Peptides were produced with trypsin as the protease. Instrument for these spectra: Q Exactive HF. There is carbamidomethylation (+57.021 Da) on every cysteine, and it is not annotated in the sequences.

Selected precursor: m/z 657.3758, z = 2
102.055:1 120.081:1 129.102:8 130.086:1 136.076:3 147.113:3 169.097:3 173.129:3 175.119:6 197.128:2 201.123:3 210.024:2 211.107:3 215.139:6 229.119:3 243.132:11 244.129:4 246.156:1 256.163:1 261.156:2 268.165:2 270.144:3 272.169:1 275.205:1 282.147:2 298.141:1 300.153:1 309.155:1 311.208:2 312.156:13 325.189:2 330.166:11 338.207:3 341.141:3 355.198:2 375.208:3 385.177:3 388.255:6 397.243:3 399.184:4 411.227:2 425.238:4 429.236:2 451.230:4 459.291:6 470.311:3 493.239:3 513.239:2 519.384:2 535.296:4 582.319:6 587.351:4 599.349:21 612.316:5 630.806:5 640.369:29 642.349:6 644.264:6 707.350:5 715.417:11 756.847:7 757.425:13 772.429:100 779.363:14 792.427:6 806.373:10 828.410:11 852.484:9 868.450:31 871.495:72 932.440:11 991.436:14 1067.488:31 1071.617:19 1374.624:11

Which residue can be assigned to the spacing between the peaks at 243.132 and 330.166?
The difference is 87.034, which corresponds to serine (S), residue mass 87.032.

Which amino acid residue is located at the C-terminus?
The residue is lysine (K).

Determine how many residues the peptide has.
Residues: 14.

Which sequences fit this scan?
LESIVGGAQAGALK (0.99)

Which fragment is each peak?
y9 772.429, y10 871.495, b6 599.349, y12 1071.617, b3-H2O 312.156, b3 330.166, b2 243.132, y8 715.417, y1-H2O 129.102, a2 215.139, y4 388.255, y5 459.291, b4-H2O 425.238, y6 587.351, y1 147.113, int(SI-CO) 173.129, int(SI) 201.123, int(ESIV) 429.236, y1-NH3 130.086, imm(E) 102.055

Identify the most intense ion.
m/z 772.429: y9, the last 9 residues (GGAQAGALK), charge 1+.

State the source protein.
Uncharacterized protein (CHLRE_19g751197v5, A0A2K3CNG0), residues 1508 to 1521.